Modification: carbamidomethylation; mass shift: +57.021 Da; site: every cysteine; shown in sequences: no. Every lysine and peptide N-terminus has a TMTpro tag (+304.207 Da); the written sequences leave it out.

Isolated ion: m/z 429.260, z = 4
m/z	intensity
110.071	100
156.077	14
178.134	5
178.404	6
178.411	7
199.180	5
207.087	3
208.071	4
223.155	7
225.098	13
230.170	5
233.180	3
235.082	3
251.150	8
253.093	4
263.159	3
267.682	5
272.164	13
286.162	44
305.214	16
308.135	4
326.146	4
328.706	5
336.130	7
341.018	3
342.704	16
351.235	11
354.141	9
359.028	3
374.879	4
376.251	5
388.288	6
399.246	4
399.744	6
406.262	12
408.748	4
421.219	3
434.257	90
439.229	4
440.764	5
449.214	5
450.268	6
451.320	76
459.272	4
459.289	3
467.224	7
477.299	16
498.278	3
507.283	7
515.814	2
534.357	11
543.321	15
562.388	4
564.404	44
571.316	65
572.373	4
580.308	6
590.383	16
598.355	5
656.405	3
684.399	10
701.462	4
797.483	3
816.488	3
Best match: EHLLTN[+0.9840]HLK
Probability correct: 0.99
Molecular formula: C65[13C]14H130N16[15N]4O21
Cleavages seen: 8 of 8
From protein: RNA-binding protein RO60 (RO60, P10155)
Organism: Homo sapiens
Neutral mass: 1713.011 Da
Stretches of unproven order: none
Annotated peaks: 110.071 [imm H], 223.155 [int(HL-28)], 225.098 [int(N[+0.9840]H-28)], 251.150 [int(HL)], 253.093 [int(N[+0.9840]H)], 286.162 [b2^2], 305.214 [whole tag], 336.130 [int(TN[+0.9840]H-18)], 342.704 [b3^2], 351.235 [y3^2], 354.141 [int(TN[+0.9840]H)], 399.246 [b4^2], 406.262 [a1], 408.748 [y4^2], 434.257 [b1], 440.764 [b5-18^2], 450.268 [y5-18^2], 451.320 [y1], 459.272 [y5^2], 467.224 [int(LTN[+0.9840]H)], 498.278 [b6-18^2], 507.283 [b6^2], 515.814 [y6^2], 543.321 [a2], 564.404 [y2], 571.316 [b2], 656.405 [a3], 684.399 [b3], 701.462 [y3], 797.483 [b4], 816.488 [y4]

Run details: The material is from Homo sapiens. Digested with trypsin. Instrument = Orbitrap Fusion Lumos; fragmentation = HCD.